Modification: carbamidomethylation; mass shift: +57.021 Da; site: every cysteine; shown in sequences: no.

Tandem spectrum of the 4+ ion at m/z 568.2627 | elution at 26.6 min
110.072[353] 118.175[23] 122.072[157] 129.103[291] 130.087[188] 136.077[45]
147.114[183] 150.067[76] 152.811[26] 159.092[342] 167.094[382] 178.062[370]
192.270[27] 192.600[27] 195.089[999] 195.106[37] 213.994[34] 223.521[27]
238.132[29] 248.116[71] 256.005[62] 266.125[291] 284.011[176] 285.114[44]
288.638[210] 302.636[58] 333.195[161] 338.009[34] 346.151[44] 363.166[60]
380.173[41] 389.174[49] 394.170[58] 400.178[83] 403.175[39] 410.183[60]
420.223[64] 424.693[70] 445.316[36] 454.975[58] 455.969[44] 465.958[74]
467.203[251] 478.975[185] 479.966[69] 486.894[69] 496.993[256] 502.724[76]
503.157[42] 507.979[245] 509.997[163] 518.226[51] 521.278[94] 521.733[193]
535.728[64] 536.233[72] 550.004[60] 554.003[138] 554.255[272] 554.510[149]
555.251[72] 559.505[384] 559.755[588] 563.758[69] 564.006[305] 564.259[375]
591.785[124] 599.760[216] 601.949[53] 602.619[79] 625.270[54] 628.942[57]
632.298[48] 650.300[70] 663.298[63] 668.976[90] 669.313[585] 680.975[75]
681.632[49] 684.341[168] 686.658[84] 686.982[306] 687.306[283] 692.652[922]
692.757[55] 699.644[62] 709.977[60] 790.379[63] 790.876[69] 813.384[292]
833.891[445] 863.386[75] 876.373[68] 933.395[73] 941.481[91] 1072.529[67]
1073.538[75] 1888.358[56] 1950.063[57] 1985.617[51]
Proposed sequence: GHAGGSHSNQHQMKEYTSWK (confidence 0.99)
Mods: none; Formula: C96H140N32O31S; Monoisotopic mass: 2269.0083 Da; Mass error: +5.9 ppm; Explained intensity: 56%; Protein match: Dystrobrevin alpha (DTNA, Q9Y4J8); Protein's organism: Homo sapiens; Measured neutral mass: 2269.022 Da; Residues the ladder does not order: G1-H2
Assigned peaks: {"110.072": "Imm-H", "129.103": "y1-H2O", "130.087": "y1-NH3", "136.077": "Imm-Y", "147.114": "y1", "159.092": "Imm-W", "167.094": "a2", "195.089": "b2", "238.132": "a3", "248.116": "b3-H2O", "266.125": "b3", "302.636": "b7++", "333.195": "y2", "346.151": "b8++", "380.173": "b5", "394.170": "b9-H2O++", "400.178": "b12+++", "403.175": "b9++", "420.223": "y3", "467.203": "b6", "521.278": "y4", "535.728": "b11++", "536.233": "b11++ M+1", "563.758": "precursor-H2O++++", "564.006": "precursor-NH3++++", "564.259": "precursor-NH3++++ M+1", "591.785": "y9-H2O++", "599.760": "b12++", "601.949": "y14+++", "668.976": "y17+++", "669.313": "y10++", "684.341": "y5", "692.652": "y18+++", "790.379": "y12++", "790.876": "y12++ M+1", "813.384": "y6", "833.891": "y13++", "933.395": "b10", "941.481": "y7", "1072.529": "y8", "1073.538": "y8 M+1"}

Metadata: The sample was obtained from Homo sapiens. Proteins were digested with trypsin. MS/MS fragmentation: HCD.